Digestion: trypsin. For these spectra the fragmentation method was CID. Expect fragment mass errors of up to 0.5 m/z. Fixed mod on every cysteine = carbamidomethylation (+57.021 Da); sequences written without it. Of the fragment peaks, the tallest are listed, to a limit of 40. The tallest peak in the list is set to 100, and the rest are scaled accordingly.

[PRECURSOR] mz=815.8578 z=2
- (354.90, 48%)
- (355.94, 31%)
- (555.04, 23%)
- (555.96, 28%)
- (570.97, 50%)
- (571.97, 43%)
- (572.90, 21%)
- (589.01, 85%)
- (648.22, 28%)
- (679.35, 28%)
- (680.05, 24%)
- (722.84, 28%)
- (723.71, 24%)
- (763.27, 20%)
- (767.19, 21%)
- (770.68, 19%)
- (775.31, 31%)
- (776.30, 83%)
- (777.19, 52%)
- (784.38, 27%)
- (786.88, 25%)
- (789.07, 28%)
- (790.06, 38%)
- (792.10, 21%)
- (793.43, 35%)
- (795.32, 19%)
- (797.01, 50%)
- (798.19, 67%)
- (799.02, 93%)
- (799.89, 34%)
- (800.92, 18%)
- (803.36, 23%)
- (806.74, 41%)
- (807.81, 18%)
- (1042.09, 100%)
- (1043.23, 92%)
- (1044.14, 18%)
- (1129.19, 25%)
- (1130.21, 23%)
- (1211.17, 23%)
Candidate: DVSEASPPAEEVDASQ
Conf.: strong
Modifications: none | Molecular formula: C66H103N17O31 | Precursor error: +0.3 ppm | Share of listed intensity explained: 23% | Bond coverage: 4 of 15 | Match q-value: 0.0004
Fragment matches: b(6)-H2O = 570.97, b(6) = 589.01, y(6) = 648.22, precursor-H2O²⁺ = 806.74, y(10) = 1042.09, y(11) = 1129.19, b(12) = 1211.17